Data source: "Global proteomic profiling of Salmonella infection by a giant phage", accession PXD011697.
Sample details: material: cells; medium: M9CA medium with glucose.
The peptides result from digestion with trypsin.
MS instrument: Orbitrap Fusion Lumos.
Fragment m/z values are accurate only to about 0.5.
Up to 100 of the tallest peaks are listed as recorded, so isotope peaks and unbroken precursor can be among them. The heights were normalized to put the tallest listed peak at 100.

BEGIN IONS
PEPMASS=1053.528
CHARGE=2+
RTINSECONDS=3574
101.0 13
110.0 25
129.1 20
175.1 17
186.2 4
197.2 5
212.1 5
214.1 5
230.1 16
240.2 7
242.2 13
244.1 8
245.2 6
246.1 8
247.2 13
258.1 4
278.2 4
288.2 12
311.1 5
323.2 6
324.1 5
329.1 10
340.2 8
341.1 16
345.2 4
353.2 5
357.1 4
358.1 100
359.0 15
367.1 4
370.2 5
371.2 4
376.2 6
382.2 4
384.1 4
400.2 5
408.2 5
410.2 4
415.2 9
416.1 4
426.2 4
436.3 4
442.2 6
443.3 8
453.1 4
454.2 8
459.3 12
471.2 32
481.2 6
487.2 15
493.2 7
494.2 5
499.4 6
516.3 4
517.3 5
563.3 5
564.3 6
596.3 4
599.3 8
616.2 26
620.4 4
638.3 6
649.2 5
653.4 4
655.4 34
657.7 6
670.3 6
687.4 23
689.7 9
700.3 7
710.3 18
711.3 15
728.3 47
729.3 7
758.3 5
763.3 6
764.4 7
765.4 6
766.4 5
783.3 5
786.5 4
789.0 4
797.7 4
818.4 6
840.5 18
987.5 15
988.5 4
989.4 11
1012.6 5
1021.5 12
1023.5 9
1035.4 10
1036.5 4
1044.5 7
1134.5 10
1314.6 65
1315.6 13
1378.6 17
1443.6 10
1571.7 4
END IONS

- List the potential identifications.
  NDQLKEPM[Oxidation]FFGQPVNVAR, probability 0.99

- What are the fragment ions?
  175.1 y1, 212.1 b2-18, 230.1 b2, 246.1 y2, 340.2 b3-18, 341.1 b3-17, 345.2 y3, 358.1 b3, 359.0 b3 M+1, 442.2 y4-17, 443.3 a4, 453.1 b4-18, 454.2 b4-17, 459.3 y4, 471.2 b4, 599.3 b5, 638.3 y6-17, 655.4 y6, 689.7 y12^2, 700.3 a6, 710.3 b6-18, 728.3 b6, 729.3 b6 M+1, 783.3 y7, 818.4 y14^2, 840.5 y8, 987.5 y9, 988.5 y9 M+1, 1044.5 precursor-18^2, 1134.5 y10, 1378.6 y12